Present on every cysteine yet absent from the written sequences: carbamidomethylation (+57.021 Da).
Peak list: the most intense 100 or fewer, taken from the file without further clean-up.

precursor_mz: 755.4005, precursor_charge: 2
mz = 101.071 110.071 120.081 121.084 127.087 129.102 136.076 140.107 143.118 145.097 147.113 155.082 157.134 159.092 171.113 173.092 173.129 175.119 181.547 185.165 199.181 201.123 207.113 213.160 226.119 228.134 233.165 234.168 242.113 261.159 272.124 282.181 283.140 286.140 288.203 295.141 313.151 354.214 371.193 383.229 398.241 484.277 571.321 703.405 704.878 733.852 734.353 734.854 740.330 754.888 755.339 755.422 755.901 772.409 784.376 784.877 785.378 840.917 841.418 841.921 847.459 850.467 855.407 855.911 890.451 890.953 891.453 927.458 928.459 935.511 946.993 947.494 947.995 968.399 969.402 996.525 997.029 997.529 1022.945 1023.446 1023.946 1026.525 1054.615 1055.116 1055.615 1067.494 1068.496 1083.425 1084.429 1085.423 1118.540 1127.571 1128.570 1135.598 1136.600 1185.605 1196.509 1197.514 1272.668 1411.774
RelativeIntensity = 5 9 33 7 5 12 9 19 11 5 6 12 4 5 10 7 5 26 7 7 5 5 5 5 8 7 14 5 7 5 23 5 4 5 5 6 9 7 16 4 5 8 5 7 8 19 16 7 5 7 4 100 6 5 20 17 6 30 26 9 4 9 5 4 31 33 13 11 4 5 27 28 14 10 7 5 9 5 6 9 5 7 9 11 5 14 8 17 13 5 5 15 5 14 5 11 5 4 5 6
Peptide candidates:
1. GIGFGDIFK[+56.0262]EGSVK (confidence 40%)
2. something else (confidence 60%)
Precursor neutral mass: 1508.786 Da
Peaks accounted for: immonium F (120.08), y10 (1135.60), y1-H2O (129.10), a2 (143.12), b2 (171.11), y7 (850.47), b3 (228.13), immonium F+i (121.08), y6 (703.41), y1 (147.11), y10+i (1136.60)

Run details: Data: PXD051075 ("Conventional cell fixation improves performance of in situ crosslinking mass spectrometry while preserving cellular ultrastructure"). Species in the dataset: Escherichia coli and Homo sapiens. Experimental condition: strain: A549; material: cells; treatment: no fixation; dose: 1 mM labeling reagent; time: 30 min labeling; medium: Ham's F-12K with 10% FBS. Protein cleavage by trypsin. Peptides were fragmented with HCD and the spectra were recorded on Orbitrap Eclipse.